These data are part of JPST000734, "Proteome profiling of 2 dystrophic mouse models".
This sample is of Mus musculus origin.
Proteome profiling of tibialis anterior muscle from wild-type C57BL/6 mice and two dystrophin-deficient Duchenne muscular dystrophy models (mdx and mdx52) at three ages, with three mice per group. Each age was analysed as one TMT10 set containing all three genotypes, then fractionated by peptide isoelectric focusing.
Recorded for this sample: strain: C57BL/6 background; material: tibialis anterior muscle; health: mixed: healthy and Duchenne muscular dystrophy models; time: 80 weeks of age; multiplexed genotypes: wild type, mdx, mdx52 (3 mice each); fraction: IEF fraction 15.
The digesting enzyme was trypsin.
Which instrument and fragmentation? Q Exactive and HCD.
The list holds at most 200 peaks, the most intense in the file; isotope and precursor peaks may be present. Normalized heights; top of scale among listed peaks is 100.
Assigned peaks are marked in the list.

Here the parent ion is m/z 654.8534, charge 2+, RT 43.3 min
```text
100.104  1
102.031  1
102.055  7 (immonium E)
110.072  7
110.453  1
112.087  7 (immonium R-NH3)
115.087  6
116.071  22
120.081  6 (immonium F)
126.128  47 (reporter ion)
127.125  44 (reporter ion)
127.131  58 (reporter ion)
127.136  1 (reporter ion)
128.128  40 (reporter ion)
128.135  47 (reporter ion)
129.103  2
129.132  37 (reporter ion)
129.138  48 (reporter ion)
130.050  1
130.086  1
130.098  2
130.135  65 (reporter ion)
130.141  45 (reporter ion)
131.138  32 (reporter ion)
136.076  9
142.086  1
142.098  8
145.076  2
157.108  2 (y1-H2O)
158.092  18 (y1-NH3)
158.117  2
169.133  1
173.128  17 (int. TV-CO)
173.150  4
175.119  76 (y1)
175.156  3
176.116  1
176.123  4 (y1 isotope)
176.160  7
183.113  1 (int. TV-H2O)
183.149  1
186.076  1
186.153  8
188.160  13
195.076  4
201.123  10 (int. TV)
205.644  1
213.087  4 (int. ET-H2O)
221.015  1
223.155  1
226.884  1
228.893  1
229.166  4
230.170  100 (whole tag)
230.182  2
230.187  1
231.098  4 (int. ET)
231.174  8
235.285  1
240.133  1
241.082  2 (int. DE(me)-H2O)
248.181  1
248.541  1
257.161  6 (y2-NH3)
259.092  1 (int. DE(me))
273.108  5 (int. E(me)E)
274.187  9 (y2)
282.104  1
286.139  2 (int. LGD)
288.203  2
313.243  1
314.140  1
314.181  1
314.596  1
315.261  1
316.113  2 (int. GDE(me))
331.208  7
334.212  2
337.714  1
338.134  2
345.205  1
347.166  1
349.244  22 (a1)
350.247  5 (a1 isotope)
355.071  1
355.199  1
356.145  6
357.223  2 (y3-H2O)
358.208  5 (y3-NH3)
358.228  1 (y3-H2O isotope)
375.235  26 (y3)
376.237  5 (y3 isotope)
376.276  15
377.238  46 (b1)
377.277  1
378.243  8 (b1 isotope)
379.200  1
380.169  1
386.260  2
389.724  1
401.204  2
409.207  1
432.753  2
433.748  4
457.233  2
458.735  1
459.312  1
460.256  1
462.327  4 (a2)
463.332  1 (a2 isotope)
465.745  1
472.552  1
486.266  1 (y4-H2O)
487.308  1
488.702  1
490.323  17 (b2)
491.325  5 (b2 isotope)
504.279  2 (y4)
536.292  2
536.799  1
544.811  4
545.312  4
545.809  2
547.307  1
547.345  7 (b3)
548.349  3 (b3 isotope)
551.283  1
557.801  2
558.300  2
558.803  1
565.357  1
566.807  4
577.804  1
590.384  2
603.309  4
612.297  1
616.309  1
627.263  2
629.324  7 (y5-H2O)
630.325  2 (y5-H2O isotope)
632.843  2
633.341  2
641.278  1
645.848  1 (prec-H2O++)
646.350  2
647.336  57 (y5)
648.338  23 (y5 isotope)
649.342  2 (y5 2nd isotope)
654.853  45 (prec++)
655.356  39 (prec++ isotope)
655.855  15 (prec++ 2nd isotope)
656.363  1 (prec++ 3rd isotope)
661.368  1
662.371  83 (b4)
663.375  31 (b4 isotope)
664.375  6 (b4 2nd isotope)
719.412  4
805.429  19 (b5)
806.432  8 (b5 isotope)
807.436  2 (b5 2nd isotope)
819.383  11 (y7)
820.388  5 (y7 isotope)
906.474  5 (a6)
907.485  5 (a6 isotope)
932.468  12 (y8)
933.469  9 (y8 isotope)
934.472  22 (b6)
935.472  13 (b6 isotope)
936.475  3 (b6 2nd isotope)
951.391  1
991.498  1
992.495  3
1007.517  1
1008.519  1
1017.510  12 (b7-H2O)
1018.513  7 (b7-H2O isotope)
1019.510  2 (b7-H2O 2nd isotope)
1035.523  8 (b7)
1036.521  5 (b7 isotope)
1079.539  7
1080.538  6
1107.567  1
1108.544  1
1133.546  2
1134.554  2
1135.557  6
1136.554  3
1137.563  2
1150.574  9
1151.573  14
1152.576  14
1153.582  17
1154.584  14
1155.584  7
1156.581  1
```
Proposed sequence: (tmt)-FLGDE(me)ETVR
Confidence: fairly high, 90%
Formula: C55[13C]4H94N13[15N]O19; Precursor mass error: -0.1 ppm; Share of listed intensity explained: 79%; Bonds covered: 8 of 8; Neutral mass: 1307.692 Da